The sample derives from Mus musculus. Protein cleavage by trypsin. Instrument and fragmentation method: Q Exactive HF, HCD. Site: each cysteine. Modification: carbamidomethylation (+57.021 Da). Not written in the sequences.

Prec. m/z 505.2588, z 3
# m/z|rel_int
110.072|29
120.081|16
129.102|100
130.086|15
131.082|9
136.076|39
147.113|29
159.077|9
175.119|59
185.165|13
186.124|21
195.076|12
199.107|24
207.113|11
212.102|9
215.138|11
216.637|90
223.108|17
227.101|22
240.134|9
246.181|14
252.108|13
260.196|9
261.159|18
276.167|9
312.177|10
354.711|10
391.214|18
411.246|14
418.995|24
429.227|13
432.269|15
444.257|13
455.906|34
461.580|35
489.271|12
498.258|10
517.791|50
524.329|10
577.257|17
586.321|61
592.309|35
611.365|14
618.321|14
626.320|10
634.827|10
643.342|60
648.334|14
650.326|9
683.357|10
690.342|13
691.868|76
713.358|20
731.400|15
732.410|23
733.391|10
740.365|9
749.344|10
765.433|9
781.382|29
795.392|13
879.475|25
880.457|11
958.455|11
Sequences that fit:
1) MPNHFLQVDTRR, 0.99
Modifications: none; Intensity explained: 40%; Bonds covered: 7 of 11; Source protein: Ryanodine receptor 1 (Ryr1, E9PZQ0); Residues: 1609-1620; Neutral mass: 1512.755 Da; Stretches of unproven order: L6-D9, T10-R11
Ion assignments:
mz,ion
110.072,Imm-H
120.081,Imm-F
175.119,y1
216.637,y3++
391.214,y9+++
429.227,y10+++
432.269,y3
444.257,y7++
461.580,y11+++
517.791,y8++
586.321,y9++
634.827,y10-NH3++
643.342,y10++
683.357,y11-NH3++
691.868,y11++